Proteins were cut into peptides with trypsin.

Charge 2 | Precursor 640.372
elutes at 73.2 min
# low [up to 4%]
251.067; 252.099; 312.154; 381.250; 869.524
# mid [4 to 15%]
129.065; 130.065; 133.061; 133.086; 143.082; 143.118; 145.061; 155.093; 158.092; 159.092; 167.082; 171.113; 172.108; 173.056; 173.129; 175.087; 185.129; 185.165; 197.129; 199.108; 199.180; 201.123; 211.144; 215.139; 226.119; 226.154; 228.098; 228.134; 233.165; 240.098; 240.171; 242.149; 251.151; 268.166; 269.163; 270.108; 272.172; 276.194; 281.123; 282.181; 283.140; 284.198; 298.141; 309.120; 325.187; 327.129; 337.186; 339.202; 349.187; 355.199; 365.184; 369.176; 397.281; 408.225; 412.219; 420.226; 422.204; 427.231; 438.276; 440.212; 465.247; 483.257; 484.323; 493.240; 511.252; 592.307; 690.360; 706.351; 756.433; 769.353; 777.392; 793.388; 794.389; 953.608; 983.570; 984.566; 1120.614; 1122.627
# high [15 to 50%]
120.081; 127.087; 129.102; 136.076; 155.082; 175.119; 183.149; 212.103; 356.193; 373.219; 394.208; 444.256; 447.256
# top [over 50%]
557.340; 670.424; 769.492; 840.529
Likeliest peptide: GDGPIAVLLAPTR
Confidence: 0.98
Calculated mass: 1278.7296 Da
Intensity explained: 59%
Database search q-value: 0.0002
Source protein: RNA helicase (PTSG_00671, F2TX54)
Organism: Salpingoeca rosetta
Residues whose order the peaks leave open: G1-D2, G3-P4, P11-T12
Annotated peaks: {"int GP-CO": 127.087, "int AV-CO": 143.118, "a2": 145.061, "int GP": 155.082, "y1-NH3": 158.092, "int AV": 171.113, "b2": 173.056, "y1": 175.119, "int PI-CO": 183.149, "int IA": 185.129, "int PT": 199.108, "int PI": 211.144, "int GPI": 268.166, "int DGP": 270.108, "int PIA": 282.181, "int IAV": 284.198, "b4-H2O": 309.120, "b4": 327.129, "int GPIA": 339.202, "y3-NH3": 356.193, "y3": 373.219, "int PIAV": 381.250, "int IAVL": 397.281, "a5": 412.219, "b5-H2O": 422.204, "y4-NH3": 427.231, "b5": 440.212, "y4": 444.256, "a6": 483.257, "b6-H2O": 493.240, "b6": 511.252, "y5": 557.340, "b7-H2O": 592.307, "y6": 670.424, "y7": 769.492, "y8": 840.529, "y9": 953.608}